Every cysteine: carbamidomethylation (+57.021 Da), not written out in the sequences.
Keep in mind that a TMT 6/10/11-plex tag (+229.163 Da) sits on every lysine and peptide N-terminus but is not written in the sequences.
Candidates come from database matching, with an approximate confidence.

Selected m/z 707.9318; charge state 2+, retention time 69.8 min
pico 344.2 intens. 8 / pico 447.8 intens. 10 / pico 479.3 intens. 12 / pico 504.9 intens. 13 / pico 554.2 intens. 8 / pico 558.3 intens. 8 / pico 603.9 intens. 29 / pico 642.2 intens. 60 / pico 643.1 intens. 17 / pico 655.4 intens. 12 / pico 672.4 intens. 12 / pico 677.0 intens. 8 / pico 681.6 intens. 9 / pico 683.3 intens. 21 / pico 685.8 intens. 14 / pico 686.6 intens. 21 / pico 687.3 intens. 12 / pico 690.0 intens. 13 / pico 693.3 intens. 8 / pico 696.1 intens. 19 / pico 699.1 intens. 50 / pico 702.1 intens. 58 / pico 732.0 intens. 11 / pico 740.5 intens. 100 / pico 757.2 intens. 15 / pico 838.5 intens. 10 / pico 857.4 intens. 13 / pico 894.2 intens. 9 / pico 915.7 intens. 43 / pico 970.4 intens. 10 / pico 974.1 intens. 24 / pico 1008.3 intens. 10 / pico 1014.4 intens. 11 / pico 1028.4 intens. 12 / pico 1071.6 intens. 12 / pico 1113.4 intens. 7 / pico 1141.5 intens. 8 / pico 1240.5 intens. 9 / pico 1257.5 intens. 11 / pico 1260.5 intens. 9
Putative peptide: NTIQSLAAIVR
Confidence: 0.99
Modified residues: only the fixed ones
Chemical formula: C59[13C]4H112N17[15N]O18
Monoisotopic mass: 1413.8507 Da
Explained intensity: 29%
Bonds covered: 7 of 10
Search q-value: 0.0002
From protein: Guanine nucleotide-binding protein G(o) subunit alpha (Gnao1, P18872)
Position in protein: 76-86
Observed mass: 1413.849 Da
Peptide ends: one end was not made by the enzyme
What each peak is: {"y(6)": 642.2, "p-H2O^2": 699.1, "y(6) 13C": 643.1, "y(8)": 857.4, "y(10)": 1071.6, "b(8)": 1028.4, "y(9)": 970.4, "b(10)": 1240.5, "b(3)": 558.3, "b(1)": 344.2, "b(9)": 1141.5, "a(9)": 1113.4}

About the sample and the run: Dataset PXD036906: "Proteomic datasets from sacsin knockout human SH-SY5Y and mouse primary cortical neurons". Species sampled: Mus musculus. Digestion protease: trypsin. Spectra were acquired by CID fragmentation. Fragment masses are of low resolution, good to about 0.5 m/z.